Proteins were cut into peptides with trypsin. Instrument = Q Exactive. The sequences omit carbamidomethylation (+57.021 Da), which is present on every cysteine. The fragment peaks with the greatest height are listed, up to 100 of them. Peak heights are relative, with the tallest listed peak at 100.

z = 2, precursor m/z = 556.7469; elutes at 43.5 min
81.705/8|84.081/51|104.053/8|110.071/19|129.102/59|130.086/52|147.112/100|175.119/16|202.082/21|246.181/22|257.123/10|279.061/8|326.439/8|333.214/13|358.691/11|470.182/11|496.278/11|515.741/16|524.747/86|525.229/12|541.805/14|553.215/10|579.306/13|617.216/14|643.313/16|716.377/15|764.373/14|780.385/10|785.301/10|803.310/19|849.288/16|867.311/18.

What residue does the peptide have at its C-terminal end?
Lysine, i.e. K.

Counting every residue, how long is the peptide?
10 residues.

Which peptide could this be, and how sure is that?
GGSMHM[+15.9949]YSVK (90%) / GGSM[+15.9949]HMYSVK (5%)
Positional isomers that this scan does not fully resolve.

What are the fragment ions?
K-NH3 immonium at 84.08 | M immonium at 104.05 | H immonium at 110.07 | y1-H2O at 129.10 | y1-NH3 at 130.09 | y1 at 147.11 | b3 at 202.08 | y2 at 246.18 | y3 at 333.21 | b5 at 470.18 | y4 at 496.28 | precursor-CH4SO^2 at 524.75 | b6-CH4SO at 553.22 | b6 at 617.22 | y5 at 643.31 | y6-CH4SO at 716.38 | b8-CH4SO at 803.31 | b8 at 867.31

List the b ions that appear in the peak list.
b3, b5, b6 and b8.

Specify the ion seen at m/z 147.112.
m/z 147.112 is labelled y1, which refers to the last residue (K), charge 1+.

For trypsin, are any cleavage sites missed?
Missed sites: 0.